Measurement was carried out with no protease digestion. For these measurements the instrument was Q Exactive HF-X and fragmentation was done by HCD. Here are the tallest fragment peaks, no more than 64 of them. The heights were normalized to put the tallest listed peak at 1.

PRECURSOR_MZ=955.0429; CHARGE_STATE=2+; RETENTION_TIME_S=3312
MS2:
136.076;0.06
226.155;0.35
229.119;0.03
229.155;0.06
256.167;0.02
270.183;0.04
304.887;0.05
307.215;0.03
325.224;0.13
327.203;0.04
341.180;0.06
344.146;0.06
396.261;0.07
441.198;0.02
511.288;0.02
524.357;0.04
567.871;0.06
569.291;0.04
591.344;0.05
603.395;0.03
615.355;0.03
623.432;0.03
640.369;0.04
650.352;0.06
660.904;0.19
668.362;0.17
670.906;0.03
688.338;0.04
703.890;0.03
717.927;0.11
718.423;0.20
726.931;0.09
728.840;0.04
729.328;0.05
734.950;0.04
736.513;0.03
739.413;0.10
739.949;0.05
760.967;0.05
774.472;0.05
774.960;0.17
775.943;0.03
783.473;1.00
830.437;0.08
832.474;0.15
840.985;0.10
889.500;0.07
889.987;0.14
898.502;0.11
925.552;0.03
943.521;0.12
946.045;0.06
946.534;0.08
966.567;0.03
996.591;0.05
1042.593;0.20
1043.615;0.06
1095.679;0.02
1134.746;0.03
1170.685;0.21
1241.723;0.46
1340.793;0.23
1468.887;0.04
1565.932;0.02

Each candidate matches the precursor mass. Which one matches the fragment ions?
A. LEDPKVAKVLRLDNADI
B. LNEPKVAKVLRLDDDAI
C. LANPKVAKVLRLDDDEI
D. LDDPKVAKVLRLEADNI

Chosen: D (LDDPKVAKVLRLEADNI). The b and y ion matches total 2 for A, 2 for B, 2 for C and 22 for D.

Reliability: very strong
Marked peaks:
830.437: y(7)
943.521: y(8)
1042.593: y(9)
1170.685: y(10)
1241.723: y(11)
1340.793: y(12)
670.906: y(12)++
1468.887: y(13)
734.950: y(13)++
1565.932: y(14)
783.473: y(14)++
840.985: y(15)++
898.502: y(16)++
229.119: b(2)
344.146: b(3)
441.198: b(4)
569.291: b(5)
668.362: b(6)
966.567: b(9)
774.960: b(14)++
832.474: b(15)++
889.500: b(16)++
774.472: y(14)-H2O++
889.987: y(16)-NH3++
650.352: b(6)-H2O
640.369: a(6)
946.045: precursor-H2O++
946.534: precursor-NH3++
226.155: int PK
325.224: int PKV
341.180: int DPK
396.261: int PKVA
524.357: int PKVAK